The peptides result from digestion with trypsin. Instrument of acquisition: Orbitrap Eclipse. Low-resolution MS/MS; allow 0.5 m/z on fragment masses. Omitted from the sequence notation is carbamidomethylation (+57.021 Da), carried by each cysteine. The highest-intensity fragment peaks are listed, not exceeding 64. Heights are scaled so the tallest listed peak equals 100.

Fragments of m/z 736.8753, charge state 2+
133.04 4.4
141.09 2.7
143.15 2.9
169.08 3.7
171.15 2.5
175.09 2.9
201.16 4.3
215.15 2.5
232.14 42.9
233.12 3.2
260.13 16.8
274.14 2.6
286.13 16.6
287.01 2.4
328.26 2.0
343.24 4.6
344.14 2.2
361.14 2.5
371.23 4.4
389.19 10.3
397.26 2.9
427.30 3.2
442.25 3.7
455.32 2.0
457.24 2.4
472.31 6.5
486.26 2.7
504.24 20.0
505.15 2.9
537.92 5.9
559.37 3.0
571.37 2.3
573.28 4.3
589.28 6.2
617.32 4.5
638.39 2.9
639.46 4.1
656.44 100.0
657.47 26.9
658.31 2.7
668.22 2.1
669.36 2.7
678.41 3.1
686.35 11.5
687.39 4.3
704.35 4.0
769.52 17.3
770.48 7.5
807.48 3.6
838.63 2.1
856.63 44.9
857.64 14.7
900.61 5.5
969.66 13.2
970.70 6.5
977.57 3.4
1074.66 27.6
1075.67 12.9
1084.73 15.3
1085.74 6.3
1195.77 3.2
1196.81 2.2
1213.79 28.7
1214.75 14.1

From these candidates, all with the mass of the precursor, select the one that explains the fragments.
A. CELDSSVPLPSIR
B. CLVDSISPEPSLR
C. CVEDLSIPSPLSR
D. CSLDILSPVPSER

The answer is C.

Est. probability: 99%
Annotated peaks: 133.04 a1; 175.09 y1; 232.14 a2; 260.13 b2; 361.14 a3; 371.23 b3-H2O; 389.19 b3; 455.32 y4-NH3; 472.31 y4; 486.26 b4-H2O; 504.24 b4; 505.15 b4 13C; 559.37 y5; 589.28 a5; 617.32 b5; 638.39 y6-H2O; 639.46 y6-NH3; 656.44 y6; 657.47 y6 13C; 686.35 b6-H2O; 687.39 b6-H2O 13C; 704.35 b6; 769.52 y7; 770.48 y7 13C; 838.63 y8-H2O; 856.63 y8; 857.64 y8 13C; 969.66 y9; 970.70 y9 13C; 1084.73 y10; 1085.74 y10 13C; 1195.77 y11-H2O; 1196.81 y11-H2O 13C; 1213.79 y11; 1214.75 y11 13C